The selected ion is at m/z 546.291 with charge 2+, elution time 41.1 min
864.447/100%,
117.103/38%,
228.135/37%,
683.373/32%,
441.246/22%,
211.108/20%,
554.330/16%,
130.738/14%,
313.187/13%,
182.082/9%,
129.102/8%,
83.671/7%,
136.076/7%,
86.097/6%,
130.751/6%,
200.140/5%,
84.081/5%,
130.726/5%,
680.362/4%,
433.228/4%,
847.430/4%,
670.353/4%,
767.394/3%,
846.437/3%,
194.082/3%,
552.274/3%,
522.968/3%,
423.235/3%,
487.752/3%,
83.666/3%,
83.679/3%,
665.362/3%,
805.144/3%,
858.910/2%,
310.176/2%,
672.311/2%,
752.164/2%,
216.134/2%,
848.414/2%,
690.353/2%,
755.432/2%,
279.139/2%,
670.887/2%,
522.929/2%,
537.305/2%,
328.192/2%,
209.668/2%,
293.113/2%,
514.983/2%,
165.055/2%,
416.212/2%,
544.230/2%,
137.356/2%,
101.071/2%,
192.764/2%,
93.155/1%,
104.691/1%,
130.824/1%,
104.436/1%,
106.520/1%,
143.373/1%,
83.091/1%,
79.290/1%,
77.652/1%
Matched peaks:
ion	m/z
y1 +Y	182.082
y5	680.362
y6 +S	767.394
y7 +P	864.447
b2 +VQ	228.135
y2-H2O	293.113
y7-H2O	846.437
y8-H2O++	487.752
b2-NH3	211.108
a2	200.140
internal-SK	216.134
internal-PSK	313.187
internal-QPSK	441.246
internal-PSKQL	554.330
internal-PSKQLE	683.373
Imm-K-NH3	84.081
Imm-L/I	86.097
Imm-Q	101.071
Imm-Y	136.076
Peptide: VQPSKQLEY [0.99]
Explained intensity: 64%
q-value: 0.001
Measured neutral mass: 1090.567 Da
Order not fixed by the main ion series: V1-Q2, K5-E8

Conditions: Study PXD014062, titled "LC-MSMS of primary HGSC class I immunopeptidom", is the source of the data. Derived from Homo sapiens. Survey of the MHC class I immunopeptidome of primary high-grade serous ovarian cancer tumors to find tumor-specific antigens, including those from non-exonic and aberrantly expressed sequences. Each tumor was analysed separately, with some tumors injected twice; there are no treatment or control groups. No protease digestion was performed before the peptides were measured. MS/MS acquired on Q Exactive HF.